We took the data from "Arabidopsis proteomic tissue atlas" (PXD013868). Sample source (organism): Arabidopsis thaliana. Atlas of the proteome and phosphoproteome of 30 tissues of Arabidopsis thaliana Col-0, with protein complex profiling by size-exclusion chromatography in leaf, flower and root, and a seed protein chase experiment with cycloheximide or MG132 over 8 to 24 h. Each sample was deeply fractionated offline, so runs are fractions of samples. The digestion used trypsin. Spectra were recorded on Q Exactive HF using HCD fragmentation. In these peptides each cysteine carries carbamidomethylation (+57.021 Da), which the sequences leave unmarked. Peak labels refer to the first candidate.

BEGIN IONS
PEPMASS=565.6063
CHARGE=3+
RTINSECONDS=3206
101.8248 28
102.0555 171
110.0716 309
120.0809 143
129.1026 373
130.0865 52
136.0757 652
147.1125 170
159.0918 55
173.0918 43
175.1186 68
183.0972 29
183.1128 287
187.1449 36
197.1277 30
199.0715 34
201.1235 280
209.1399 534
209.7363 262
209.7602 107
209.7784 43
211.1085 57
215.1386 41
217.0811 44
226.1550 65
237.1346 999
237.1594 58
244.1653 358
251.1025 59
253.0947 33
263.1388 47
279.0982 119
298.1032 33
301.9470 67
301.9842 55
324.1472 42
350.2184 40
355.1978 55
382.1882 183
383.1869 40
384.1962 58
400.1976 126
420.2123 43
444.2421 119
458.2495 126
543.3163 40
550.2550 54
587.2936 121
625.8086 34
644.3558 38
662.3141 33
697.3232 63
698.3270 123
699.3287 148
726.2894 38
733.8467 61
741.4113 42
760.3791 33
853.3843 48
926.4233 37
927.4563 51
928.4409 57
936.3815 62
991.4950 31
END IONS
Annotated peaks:
147.1125,y1 +K
244.1653,y2 +P
444.2421,y4 +AE
543.3163,y5 +V
644.3558,y6 +T
741.4113,y7 +P
625.8086,y11++
733.8467,y13++ +SE
129.1026,y1-H2O
130.0865,y1-NH3
226.1550,y2-H2O
355.1978,y3-H2O
211.1085,b2-H2O
936.3815,b8-H2O
102.0555,a1
201.1235,a2
110.0716,immonium H
159.0918,immonium W
Best candidate: EVSEWHDAPTVAEPK, probability 0.99
Modified residues: none
Precursor error: +1.4 ppm
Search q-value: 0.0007
Precursor neutral mass: 1693.797 Da
Residues the ladder does not order: E1-V2, S3-E4, W5-A8, A12-E13